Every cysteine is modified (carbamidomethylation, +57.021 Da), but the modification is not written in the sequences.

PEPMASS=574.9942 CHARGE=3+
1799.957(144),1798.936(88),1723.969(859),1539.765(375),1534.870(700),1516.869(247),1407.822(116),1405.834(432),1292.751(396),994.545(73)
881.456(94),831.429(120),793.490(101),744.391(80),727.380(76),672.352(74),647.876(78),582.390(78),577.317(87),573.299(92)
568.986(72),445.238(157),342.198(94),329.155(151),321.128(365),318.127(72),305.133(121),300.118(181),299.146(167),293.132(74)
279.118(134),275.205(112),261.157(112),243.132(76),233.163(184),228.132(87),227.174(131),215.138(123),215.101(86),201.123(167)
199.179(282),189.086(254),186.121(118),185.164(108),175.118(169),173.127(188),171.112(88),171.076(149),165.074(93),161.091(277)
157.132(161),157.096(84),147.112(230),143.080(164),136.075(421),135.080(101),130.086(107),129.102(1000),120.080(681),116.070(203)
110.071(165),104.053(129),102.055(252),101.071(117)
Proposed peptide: STEIGKLLNSYLEKK [confident, 99%]
Modified residues: none; Chemical formula: C77H131N19O25; Calculated monoisotopic mass: 1721.9564 Da; Error: +2.6 ppm; Intensity explained: 41%; Bonds covered: 7 of 14; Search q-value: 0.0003; Protein match: Thymidylate kinase (Dtymk, P97930); Observed mass: 1721.961 Da
Ion assignments:
imm(E) 102.055
y1-H2O 129.102
y1-NH3 130.086
imm(Y) 136.075
y1 147.112
a2 161.091
b2-H2O 171.076
b2 189.086
y2 275.205
b3-H2O 300.118
b3 318.127
prec-H2O+++ 568.986
y7 881.456
y8 994.545
y11 1292.751
y12 1405.834
y13-H2O 1516.869
y13 1534.870

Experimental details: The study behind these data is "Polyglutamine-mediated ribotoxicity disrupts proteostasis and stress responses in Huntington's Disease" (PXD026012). Species listed for the study: Homo sapiens and Mus musculus. Experimental condition: method: HCD, Orbitrap MS/MS peak list (MaxQuant). Proteins were digested with trypsin. The software merged each recognised isotope cluster into one peak at charge 1.